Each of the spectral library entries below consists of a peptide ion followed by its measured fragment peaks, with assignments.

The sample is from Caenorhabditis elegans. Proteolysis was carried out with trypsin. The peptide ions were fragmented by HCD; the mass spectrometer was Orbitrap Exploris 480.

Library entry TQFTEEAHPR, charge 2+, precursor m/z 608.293
120.0804 7 Imm-F
129.0653 3
129.1022 3
136.0747 3
147.0764 2
147.1121 4
173.7426 2
175.1178 7 y1
186.0869 3
195.0752 18
198.8147 2
202.1180 6 a2
207.1107 2
212.1024 6 b2-H2O
213.0855 3 b2-NH3
221.1284 2 int(FT-CO)
230.1124 72 b2
242.1511 2
249.1233 2 int(FT)
272.1706 31 y2
296.1366 2
299.1001 2
360.1527 3 b3-NH3
377.1809 7 b3
409.2274 11 y3
420.2009 3 y7^2+
420.7090 2
425.1911 3
429.2796 2
460.2064 2
480.2667 12 y4
484.7311 2 y8-H2O^2+
485.2340 2 y8-H2O^2+ 13C
493.7375 8 y8^2+
519.7291 3
540.2416 3
548.7597 6 y9-H2O^2+
549.2502 7 y9-NH3^2+
551.7318 9
568.7561 2
569.2581 4
581.7604 7
590.2563 2
592.2739 2 y5-NH3
598.7457 2
599.2786 6 prec-H2O^2+
678.3391 2
711.3418 2
715.3030 3
720.3375 2 y6-H2O
738.3481 24 y6
803.3765 2
821.3892 3 y7-H2O
822.3786 2
839.3952 50 y7
881.3995 2
902.4275 2
926.4120 2
944.4172 3
968.4633 5
969.4455 6 y8-NH3
975.5245 5
986.4624 100 y8
1098.4998 2
Confidence in the match: firm, 99%

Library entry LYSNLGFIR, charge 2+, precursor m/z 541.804
120.0802 29 Imm-F
129.1018 5
130.0858 3
133.0427 2
136.0750 62 Imm-Y
142.1223 2
147.1120 6
157.1330 3
175.1177 9 y1
181.0967 2
183.1478 2
185.1278 2
187.1434 3
202.0817 4 int(SN)
207.1117 5
211.1428 4
215.1379 2
217.0963 2
223.1078 2
235.1052 10
244.1649 2
249.1584 57 a2
260.1968 2
271.1760 2 y2-NH3
277.1528 13 b2
282.1809 3
288.2012 5 y2
315.1656 3 int(SNL)
316.1641 2
346.1769 2 b3-H2O
357.2479 31
357.3021 2
364.1844 2 b3
365.1445 2 int(YSN)
391.2329 4
435.2691 5 y3
461.2112 2
478.2297 2 b4
479.1927 3
492.2902 26 y4
532.7786 3
605.3761 9 y5
616.2227 2
635.3158 2
658.2587 2
680.2709 3
680.7661 5
702.3940 2 y6-NH3
719.4150 15 y6
720.4288 5
726.3577 2
729.4282 2
747.4061 3
748.4020 5
788.4348 2 y7-H2O
789.4218 5 y7-NH3
806.4476 100 y7
816.4379 2
817.4261 2
847.4757 3
934.4974 5
951.5013 3 y8-H2O
969.5100 22 y8
1064.5699 2
Confidence in the match: firm, 99%

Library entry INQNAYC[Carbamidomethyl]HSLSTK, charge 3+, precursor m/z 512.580
120.0805 24
127.0858 39
129.1012 90 y1-H2O
132.0756 34
136.0748 85 Imm-Y
141.1019 25
147.1120 72 y1
169.0976 23
175.1172 26
180.1013 75
183.1116 34 int(SL-H2O)
186.0869 21 int(NA)
189.0859 24 int(ST)
200.1014 20
200.1382 25 a2
201.1235 28 int(SL)
211.1063 33 b2-NH3
217.0806 31
226.0811 50
228.1327 49 b2
243.1080 76 int(NQ)
248.1586 42 y2
250.9171 16
323.0955 26
335.1889 43 y3
416.7006 38 y7^2+
428.1904 23
448.2666 21
455.7008 20
474.2640 26
480.2448 50
498.2306 25 y8^2+
503.2243 22
533.7495 43 y9^2+
535.3060 61 y5
582.2641 26
590.7718 65 y10^2+
645.7923 44 y11-H2O^2+
646.2915 100 y11-NH3^2+
655.3160 19
658.3491 20
659.7936 56
660.2858 43
672.3625 66 y6
694.7980 54
699.3613 52
703.3132 77 y12-NH3^2+
704.3002 25
711.8196 82 y12^2+
712.3354 30
763.3624 58
832.3936 72 y7
846.3872 25
995.4633 68 y8
996.4487 22
1180.5385 48 y10
1229.7037 20
Confidence in the match: firm, 99%

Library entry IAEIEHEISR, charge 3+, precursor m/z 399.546
120.0801 58
129.0910 5
129.1010 23
136.0750 7
143.1178 12
147.1126 15
148.9311 6
157.1328 53 a2
158.0927 7 y1-NH3
171.1104 6
173.0905 39 int(AE-CO)
175.1187 30 y1
175.1360 5
183.1117 8
184.5866 5
185.1270 27 b2
185.1634 8
187.1430 15
197.1273 17
199.1798 9
201.0858 49 int(AE)
208.6519 6
211.1059 9
215.1375 30 int(EI-CO)
227.1740 6
228.1331 18
233.1624 12
243.1329 16 int(EI)
249.0956 6 int(EH-H2O)
262.1496 16 y2
267.1071 13 int(EH)
310.1750 15
314.1693 12 b3
321.1706 64 y5^2+
361.1812 8
375.2328 30 y3
376.6882 27 y6-H2O^2+
380.1900 9 int(IEH)
385.6916 15 y6^2+
386.1930 16
391.7107 5
422.2396 8
442.2335 49 y7^2+
460.2491 21
488.7424 6
497.7493 51 y8-H2O^2+
504.2758 58 y4
506.7559 21 y8^2+
509.2448 7
524.2650 8
537.2664 14
542.2714 100 y9^2+
551.2827 7
570.3004 6
572.3359 22
573.3274 14
587.2849 11
641.3314 63 y5
652.3279 7
669.3214 11
686.3497 22
752.3604 7 y6-H2O
770.3755 68 y6
883.4570 33 y7
Confidence in the match: firm, 99%

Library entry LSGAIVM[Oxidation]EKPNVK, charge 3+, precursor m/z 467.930
120.0801 26
129.1019 11 y1-H2O
130.0858 7 y1-NH3
145.0591 3
145.0964 100
147.1124 13 y1
155.0817 3
155.1173 4
157.1334 9
165.1023 4
173.0911 74
173.1272 18 a2
185.1277 7
185.1636 3
197.1277 3
201.1226 20 b2
215.1384 10
216.0970 12 int(SGA)
241.1531 5
242.1496 7 int(GAI)
243.1322 13
248.1591 7
268.1646 3
286.1743 6
301.1866 6 a4
311.1709 4 b4-H2O
314.1688 11
329.1812 7 b4
335.1913 27
351.2034 3
381.2218 16
415.2141 3
428.2449 3
448.2752 10
448.7641 4 y8-CH4SO^2+
449.2713 6
457.2749 16 y4
458.2683 3
480.7617 11 y8^2+
484.2361 3
519.3118 37
537.3018 11 y9^2+
569.3278 4
572.8245 3 y10^2+
585.3694 3 y5
590.3056 3
601.3306 11 y11^2+
608.3020 6
612.8469 6 y12-CH4SO^2+
630.3438 11
644.8480 17 y12^2+
648.3525 71
705.3466 5
706.3610 3
714.4170 5 y6
761.4365 80
762.6037 3
787.3599 4
797.4411 9
832.4708 12
834.4691 3
861.4426 16 y7
896.5126 9 y8-CH4SO
960.5171 12 y8
Confidence in the match: firm, 99%